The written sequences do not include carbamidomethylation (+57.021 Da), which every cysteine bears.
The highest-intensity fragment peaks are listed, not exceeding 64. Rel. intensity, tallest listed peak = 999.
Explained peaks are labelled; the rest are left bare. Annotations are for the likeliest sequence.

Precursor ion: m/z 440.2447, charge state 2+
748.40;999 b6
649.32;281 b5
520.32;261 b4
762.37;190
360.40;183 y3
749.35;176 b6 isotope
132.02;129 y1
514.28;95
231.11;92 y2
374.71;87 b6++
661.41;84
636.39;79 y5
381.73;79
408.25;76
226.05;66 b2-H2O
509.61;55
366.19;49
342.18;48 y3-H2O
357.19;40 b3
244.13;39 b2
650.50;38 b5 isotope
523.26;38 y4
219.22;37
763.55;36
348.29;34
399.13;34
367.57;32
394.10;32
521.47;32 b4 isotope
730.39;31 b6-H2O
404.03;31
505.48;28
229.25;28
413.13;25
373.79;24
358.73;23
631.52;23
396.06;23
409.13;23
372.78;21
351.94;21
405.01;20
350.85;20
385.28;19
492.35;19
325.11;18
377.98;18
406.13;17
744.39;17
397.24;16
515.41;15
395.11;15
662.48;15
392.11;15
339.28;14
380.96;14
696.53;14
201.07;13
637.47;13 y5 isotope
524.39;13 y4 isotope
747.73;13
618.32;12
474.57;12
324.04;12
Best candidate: DKLYEVI
Confidence: very high
Other candidates: -
Modified residues: none
Precursor error: -0.1 ppm
Intensity explained: 65%
Cleavages seen: 5 of 6
Protein: Cys-Gly metallodipeptidase dug1 (dug1, Q9P6I2)
Measured neutral mass: 878.475 Da

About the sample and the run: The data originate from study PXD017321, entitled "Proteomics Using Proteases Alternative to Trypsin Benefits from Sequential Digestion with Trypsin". Material from Schizosaccharomyces pombe OY26 was analysed. Cells lysed in RIPA with protease inhibitors, short in-gel run on 4-12% Bis-Tris gel, reduction/alkylation, in-gel digestion (AspN or GluC, 16 h), C18 StageTip desalting; nanoLC C18 110 min gradient, Orbitrap Elite, top-20 CID in ion trap. Conditions of this sample: strain: oy26; material: whole cell lysate; extract: in-gel digest with AspN. Enzyme used for proteolysis: Asp-N. Fragmentation by CID; spectra measured on LTQ Orbitrap Elite. Expect fragment mass errors of up to 0.5 m/z.